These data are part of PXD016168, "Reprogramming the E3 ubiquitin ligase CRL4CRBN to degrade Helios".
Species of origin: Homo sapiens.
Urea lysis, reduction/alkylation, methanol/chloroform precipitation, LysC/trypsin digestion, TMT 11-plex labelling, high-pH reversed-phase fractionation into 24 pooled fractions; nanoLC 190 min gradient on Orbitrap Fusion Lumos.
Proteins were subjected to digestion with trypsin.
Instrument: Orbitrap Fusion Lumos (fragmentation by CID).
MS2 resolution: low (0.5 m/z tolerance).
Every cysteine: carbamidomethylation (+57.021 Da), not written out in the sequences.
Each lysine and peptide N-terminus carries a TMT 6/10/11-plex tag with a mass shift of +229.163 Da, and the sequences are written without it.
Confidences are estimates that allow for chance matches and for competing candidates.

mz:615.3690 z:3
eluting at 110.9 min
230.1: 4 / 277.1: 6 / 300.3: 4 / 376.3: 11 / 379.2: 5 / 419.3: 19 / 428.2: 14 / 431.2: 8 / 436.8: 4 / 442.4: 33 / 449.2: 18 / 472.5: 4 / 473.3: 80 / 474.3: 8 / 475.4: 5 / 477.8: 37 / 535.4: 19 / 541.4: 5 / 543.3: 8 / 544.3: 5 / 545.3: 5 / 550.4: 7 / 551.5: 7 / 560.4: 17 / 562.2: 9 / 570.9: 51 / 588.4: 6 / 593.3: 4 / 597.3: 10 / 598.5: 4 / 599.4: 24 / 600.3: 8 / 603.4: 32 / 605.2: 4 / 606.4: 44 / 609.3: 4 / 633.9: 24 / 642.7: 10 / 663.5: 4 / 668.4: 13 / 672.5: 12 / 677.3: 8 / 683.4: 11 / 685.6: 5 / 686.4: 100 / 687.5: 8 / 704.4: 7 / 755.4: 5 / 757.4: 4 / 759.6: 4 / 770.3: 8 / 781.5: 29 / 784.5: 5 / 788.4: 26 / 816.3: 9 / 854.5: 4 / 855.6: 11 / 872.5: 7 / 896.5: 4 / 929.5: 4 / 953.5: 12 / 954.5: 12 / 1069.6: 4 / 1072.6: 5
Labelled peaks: 376.3: y1 | 428.2: b6++ | 473.3: y2 | 474.3: y2 13C | 477.8: b7++ | 535.4: b8++ | 543.3: y3-NH3 | 560.4: y3 | 570.9: b9++ | 599.4: y4-H2O | 633.9: b11-H2O++ | 642.7: b11++ | 677.3: b12-H2O++ | 683.4: b4 | 686.4: b12++ | 704.4: y5 | 757.4: y6-H2O | 784.5: b5 | 855.6: b6 | 872.5: y7-H2O | 1069.6: b8
Peptide call: IQIVTAVDASGSPK (99%)
Modifications: only the fixed ones
Chemical formula: C76[13C]8H144N18[15N]2O25
Calculated mass: 1843.0821 Da
Precursor error: +1.7 ppm
Share of listed intensity explained: 52%
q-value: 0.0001
Taxon: Homo sapiens
Residues whose order the peaks leave open: I1-V4, S10-G11